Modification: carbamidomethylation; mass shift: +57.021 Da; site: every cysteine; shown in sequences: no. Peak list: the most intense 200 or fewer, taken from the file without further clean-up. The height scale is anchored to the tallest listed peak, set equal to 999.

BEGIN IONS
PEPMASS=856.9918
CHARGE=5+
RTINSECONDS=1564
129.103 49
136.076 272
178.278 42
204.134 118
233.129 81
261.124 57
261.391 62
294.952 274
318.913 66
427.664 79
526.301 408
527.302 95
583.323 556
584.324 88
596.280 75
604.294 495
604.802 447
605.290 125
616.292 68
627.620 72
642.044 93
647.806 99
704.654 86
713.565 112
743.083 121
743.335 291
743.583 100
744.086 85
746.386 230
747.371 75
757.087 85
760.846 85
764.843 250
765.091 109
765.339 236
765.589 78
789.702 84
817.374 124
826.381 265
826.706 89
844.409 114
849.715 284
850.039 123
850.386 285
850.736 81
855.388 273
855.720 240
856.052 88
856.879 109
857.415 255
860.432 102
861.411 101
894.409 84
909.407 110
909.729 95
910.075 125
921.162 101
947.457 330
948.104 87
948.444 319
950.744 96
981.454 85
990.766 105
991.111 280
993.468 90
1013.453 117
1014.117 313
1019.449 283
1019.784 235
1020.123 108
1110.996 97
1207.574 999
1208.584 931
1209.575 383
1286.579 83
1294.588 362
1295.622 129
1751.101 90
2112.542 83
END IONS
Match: QPHGGQQKPSYGSGYQSHQGQQQSYNQSPYSNYGPPQGK picked at isotope +1 (favoured, 75%)
Neutral mass: 4279.923 Da (M+1 peak)
Peaks accounted for: 129.103 (y1-H2O), 136.076 (Imm-Y), 204.134 (y2), 233.129 (internal PY-CO), 261.124 (internal PY), 526.301 (y5), 527.302 (y5 13C), 583.323 (y6), 584.324 (y6 13C), 596.280 (b11-NH3++), 604.294 (y11++), 647.806 (y12++), 746.386 (y7), 844.409 (b8-NH3), 850.386 (y15++), 860.432 (y8), 894.409 (b17++), 947.457 (y9), 1013.453 (y18-NH3++), 1110.996 (b21-NH3++), 1207.574 (y11), 1208.584 (y11 13C), 1294.588 (y12)

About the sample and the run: The sample comes from Homo sapiens. The protease here was trypsin. Fragmentation technique: HCD.